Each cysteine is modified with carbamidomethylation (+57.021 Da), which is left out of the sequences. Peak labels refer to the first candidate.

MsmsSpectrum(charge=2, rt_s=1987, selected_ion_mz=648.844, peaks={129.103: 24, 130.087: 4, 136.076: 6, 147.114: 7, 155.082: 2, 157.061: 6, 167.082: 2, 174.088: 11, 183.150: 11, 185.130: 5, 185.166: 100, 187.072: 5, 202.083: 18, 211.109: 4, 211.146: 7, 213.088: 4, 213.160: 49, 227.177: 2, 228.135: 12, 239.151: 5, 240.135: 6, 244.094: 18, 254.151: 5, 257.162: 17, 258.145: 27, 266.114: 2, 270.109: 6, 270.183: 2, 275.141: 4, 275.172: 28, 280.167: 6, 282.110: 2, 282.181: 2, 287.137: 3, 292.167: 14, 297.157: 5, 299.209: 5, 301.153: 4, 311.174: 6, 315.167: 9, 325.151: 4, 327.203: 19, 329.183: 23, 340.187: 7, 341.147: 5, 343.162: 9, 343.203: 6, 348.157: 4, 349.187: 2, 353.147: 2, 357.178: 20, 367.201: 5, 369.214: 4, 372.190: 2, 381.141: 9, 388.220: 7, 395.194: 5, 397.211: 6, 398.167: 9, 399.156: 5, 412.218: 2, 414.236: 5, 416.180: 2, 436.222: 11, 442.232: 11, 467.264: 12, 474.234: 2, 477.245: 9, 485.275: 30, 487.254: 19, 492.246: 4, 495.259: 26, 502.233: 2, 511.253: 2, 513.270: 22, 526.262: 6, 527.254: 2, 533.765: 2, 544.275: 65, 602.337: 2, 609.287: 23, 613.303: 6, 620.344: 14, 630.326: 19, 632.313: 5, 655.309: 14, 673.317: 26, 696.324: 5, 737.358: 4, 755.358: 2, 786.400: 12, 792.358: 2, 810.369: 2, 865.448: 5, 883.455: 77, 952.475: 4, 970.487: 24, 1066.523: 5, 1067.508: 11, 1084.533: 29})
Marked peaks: 147.114 (y1), 275.172 (y2), 487.254 (y4), 544.275 (y5), 673.317 (y6), 786.400 (y7), 883.455 (y8), 442.232 (y8²⁺), 970.487 (y9), 1084.533 (y10), 213.160 (b2), 327.203 (b3), 414.236 (b4), 129.103 (y1-H2O), 130.087 (y1-NH3), 257.162 (y2-H2O), 258.145 (y2-NH3), 372.190 (y3-H2O), 526.262 (y5-H2O), 655.309 (y6-H2O), 865.448 (y8-H2O), 952.475 (y9-H2O), 1066.523 (y10-H2O), 1067.508 (y10-NH3), 533.765 (y10-H2O²⁺), 397.211 (b4-NH3), 185.166 (a2), 299.209 (a3), 155.082 (internal GP), 174.088 (internal NS-CO), 183.150 (internal PL-CO), 187.072 (internal EG), 202.083 (internal NS), 211.146 (internal PL), 213.088 (internal PD), 228.135 (internal LN), 244.094 (internal DQ), 270.109 (internal GPD), 297.157 (internal LNS-H2O), 315.167 (internal LNS), 340.187 (internal PLE), 341.147 (internal PDQ), 398.167 (internal GPDQ), 412.218 (internal LNSP), 609.287 (internal PLEGPD)
Leading candidate: VLNSPLEGPDQK (0.99)
Mods: none; Monoisotopic mass: 1295.6721 Da; Matched intensity: 67%; Bonds covered: 9 of 11; Observed mass: 1295.673 Da; Order not shown by the fragments: V1-L2, P9-D10

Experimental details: The specimen is from Homo sapiens. Fragmentation by HCD.